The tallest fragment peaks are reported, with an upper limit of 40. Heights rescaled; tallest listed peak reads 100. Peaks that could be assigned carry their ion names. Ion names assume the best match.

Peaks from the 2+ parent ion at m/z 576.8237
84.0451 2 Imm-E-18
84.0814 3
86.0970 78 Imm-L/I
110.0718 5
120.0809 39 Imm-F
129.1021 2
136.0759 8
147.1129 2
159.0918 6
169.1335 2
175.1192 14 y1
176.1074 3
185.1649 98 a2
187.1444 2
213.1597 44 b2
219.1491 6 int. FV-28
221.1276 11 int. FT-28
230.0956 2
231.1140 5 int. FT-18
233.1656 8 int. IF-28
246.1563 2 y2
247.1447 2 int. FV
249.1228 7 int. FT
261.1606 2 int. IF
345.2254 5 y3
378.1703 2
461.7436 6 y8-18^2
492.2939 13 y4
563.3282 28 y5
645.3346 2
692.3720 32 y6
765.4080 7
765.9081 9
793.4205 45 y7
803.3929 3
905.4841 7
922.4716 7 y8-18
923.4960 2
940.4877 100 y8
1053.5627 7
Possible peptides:
1. VIFTEAFVAR	near certain
PTMs: none
Elemental formula: C55H85N13O14
Theoretical neutral mass: 1151.6339 Da
Bonds covered: 8 of 9
Observed mass: 1151.633 Da

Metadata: Material from Homo sapiens was analysed. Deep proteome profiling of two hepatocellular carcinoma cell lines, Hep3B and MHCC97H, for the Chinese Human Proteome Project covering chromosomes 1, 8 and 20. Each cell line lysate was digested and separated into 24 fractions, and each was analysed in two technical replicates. Conditions of this sample: run type: fraction series; strain: Hep3B; material: cells; health: hepatocellular carcinoma; method: Q Exactive, data-dependent LC-MS/MS; fraction: fraction 16. How were the ions fragmented? By HCD.